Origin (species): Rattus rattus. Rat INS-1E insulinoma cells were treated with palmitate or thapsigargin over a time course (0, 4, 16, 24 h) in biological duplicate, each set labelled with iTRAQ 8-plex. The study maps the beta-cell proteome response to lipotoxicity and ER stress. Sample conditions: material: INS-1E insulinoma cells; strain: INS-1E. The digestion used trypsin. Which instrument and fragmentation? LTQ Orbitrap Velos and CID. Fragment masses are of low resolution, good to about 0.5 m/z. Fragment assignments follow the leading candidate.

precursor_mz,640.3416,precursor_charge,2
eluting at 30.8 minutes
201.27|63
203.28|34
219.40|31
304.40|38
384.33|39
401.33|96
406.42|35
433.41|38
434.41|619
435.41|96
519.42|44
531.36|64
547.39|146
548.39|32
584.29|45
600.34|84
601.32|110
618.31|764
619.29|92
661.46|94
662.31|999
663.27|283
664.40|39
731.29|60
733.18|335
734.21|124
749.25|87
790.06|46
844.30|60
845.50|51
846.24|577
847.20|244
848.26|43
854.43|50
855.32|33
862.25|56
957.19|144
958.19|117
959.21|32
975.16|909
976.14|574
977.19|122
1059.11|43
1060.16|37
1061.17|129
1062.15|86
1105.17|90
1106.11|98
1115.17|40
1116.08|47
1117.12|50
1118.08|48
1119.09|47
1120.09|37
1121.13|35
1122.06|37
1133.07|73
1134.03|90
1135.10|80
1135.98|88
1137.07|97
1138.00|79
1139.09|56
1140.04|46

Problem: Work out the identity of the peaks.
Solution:
mz,ion
531.36,y4
618.31,y5
733.18,y6
846.24,y7
434.41,b1
547.39,b2
662.31,b3
749.25,b4
862.25,b5
600.34,y5-18
601.32,y5-17
731.29,b4-18
844.30,b5-18
519.42,a2
435.41,b1 iso1
548.39,b2 iso1
619.29,y5 iso1
663.27,b3 iso1
734.21,y6 iso1
847.20,y7 iso1

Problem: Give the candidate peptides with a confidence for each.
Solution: [iTRAQ8plex]-EIDSLNER (very strong, 99%)

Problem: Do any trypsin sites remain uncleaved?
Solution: Zero.

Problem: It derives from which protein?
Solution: WD repeat-containing protein 37 (Wdr37, A0ABK0LE87, Rattus norvegicus), residues 82 to 89.

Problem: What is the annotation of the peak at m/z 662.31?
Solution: m/z 662.31 is due to b3, that is, the first 3 residues (EID), charge 1+.

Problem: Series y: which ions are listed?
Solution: y4, y5, y6 and y7.